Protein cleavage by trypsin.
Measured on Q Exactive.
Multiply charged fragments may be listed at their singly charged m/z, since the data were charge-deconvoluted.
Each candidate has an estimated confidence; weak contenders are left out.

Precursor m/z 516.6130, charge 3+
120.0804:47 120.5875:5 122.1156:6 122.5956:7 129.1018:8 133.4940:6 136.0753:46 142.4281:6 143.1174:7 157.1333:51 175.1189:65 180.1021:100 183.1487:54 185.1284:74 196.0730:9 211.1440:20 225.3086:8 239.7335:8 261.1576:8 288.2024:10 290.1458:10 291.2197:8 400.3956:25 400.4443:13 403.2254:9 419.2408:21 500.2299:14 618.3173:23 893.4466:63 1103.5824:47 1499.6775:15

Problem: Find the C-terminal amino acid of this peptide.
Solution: Arginine, symbol R.

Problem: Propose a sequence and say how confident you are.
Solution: IALM[+15.9949]PLFQAEKDR, probability 99%

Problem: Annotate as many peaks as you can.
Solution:
Imm-F	120.08
a2+	157.13
y1+	175.12
internal PL-CO	183.15
b2+	185.13
internal PL	211.14
internal LF	261.16
y2+	290.15
y5+	618.32
y7+	893.45
y9+	1103.58

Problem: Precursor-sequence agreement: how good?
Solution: Since the calculated m/z is 516.6132, the error works out to -0.4 ppm.